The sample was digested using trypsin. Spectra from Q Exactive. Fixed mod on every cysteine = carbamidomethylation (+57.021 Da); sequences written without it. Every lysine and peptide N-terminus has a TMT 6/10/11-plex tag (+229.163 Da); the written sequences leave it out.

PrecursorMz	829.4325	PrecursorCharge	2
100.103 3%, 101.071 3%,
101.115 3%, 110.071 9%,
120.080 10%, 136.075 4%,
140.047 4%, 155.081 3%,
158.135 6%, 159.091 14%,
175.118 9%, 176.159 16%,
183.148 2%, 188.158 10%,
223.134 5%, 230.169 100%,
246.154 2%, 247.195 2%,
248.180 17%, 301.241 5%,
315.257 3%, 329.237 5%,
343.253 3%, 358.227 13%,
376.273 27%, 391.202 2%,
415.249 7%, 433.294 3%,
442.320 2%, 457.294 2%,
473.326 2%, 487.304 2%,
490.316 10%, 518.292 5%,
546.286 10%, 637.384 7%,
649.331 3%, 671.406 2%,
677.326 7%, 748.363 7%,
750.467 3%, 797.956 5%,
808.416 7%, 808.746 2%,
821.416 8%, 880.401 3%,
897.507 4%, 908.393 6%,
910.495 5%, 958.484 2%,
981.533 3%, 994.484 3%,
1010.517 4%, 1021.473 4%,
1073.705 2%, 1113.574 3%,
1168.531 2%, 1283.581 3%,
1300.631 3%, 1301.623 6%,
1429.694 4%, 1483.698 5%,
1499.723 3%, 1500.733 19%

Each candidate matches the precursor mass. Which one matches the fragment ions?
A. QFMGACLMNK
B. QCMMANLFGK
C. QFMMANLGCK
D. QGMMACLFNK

It's D: QGMMACLFNK. In terms of matched b and y ions, the counts are 5 for A, 4 for B, 3 for C and 14 for D.

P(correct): 99%
Assigned peaks:
101.07 → imm. Q
120.08 → imm. F
230.17 → cleaved tag
358.23 → b1
376.27 → y1
415.25 → b2
490.32 → y2
518.29 → a3
546.29 → b3
637.38 → y3
649.33 → a4
677.33 → b4
748.36 → b5
750.47 → y4
880.40 → a6
908.39 → b6
910.50 → y5
981.53 → y6
1021.47 → b7
1300.63 → y9